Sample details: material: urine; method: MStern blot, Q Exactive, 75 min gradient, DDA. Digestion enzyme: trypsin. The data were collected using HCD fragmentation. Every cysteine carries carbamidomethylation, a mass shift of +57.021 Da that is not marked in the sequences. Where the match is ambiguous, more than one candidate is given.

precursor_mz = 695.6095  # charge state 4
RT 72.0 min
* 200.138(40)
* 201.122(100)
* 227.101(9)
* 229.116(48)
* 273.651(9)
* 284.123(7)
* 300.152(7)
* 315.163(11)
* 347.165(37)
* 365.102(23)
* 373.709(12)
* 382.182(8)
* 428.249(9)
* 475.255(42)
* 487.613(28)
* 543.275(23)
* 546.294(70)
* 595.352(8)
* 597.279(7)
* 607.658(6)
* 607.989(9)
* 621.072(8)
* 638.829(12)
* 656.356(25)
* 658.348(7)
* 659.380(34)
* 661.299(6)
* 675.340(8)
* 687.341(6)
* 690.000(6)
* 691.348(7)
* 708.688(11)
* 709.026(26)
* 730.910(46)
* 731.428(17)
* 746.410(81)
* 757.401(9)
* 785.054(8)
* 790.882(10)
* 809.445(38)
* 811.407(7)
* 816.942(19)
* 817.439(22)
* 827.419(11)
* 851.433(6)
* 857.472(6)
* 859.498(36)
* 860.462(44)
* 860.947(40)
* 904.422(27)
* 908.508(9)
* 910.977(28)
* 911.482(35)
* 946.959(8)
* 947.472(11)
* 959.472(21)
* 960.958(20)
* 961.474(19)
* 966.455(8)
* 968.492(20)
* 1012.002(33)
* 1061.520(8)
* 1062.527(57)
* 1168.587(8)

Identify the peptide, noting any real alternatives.
DLAKDITSDTSGDFRNALLSLAKGDR
Conf.: high

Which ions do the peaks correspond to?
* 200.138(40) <AK internal>
* 201.122(100) <a2>
* 227.101(9) <n/a>
* 229.116(48) <b2>
* 273.651(9) <y5(2+)>
* 284.123(7) <n/a>
* 300.152(7) <b3>
* 315.163(11) <AKD internal>
* 347.165(37) <y3>
* 365.102(23) <n/a>
* 373.709(12) <y7(2+)>
* 382.182(8) <n/a>
* 428.249(9) <b4>
* 475.255(42) <y4>
* 487.613(28) <y13(3+)>
* 543.275(23) <b5>
* 546.294(70) <y5>
* 595.352(8) <n/a>
* 597.279(7) <n/a>
* 607.658(6) <y17(3+)>
* 607.989(9) <y17(3+) 13C>
* 621.072(8) <n/a>
* 638.829(12) <n/a>
* 656.356(25) <b6>
* 658.348(7) <n/a>
* 659.380(34) <y6>
* 661.299(6) <n/a>
* 675.340(8) <n/a>
* 687.341(6) <n/a>
* 690.000(6) <n/a>
* 691.348(7) <p-NH3(4+)>
* 708.688(11) <y20(3+)>
* 709.026(26) <y20(3+) 13C>
* 730.910(46) <y13(2+)>
* 731.428(17) <n/a>
* 746.410(81) <y7>
* 757.401(9) <b7>
* 785.054(8) <n/a>
* 790.882(10) <n/a>
* 809.445(38) <n/a>
* 811.407(7) <n/a>
* 816.942(19) <y15(2+)>
* 817.439(22) <y15(2+) 13C>
* 827.419(11) <y23(3+)>
* 851.433(6) <y16-H2O(2+)>
* 857.472(6) <n/a>
* 859.498(36) <y8>
* 860.462(44) <y16(2+)>
* 860.947(40) <n/a>
* 904.422(27) <b17(2+)>
* 908.508(9) <n/a>
* 910.977(28) <y17(2+)>
* 911.482(35) <y17(2+) 13C>
* 946.959(8) <n/a>
* 947.472(11) <n/a>
* 959.472(21) <b9>
* 960.958(20) <b18(2+)>
* 961.474(19) <n/a>
* 966.455(8) <n/a>
* 968.492(20) <y18(2+)>
* 1012.002(33) <y19(2+)>
* 1061.520(8) <n/a>
* 1062.527(57) <y20(2+)>
* 1168.587(8) <n/a>

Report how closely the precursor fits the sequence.
Computed m/z 695.6110, giving -2.1 ppm error.

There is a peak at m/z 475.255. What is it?
m/z 475.255 represents y4, namely the last 4 residues (KGDR), charge 1+.

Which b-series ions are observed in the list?
b2, b3, b4, b5, b6, b7, b9, b17 and b18.

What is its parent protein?
Annexin A1 (ANXA1, P04083), residues 163 to 188.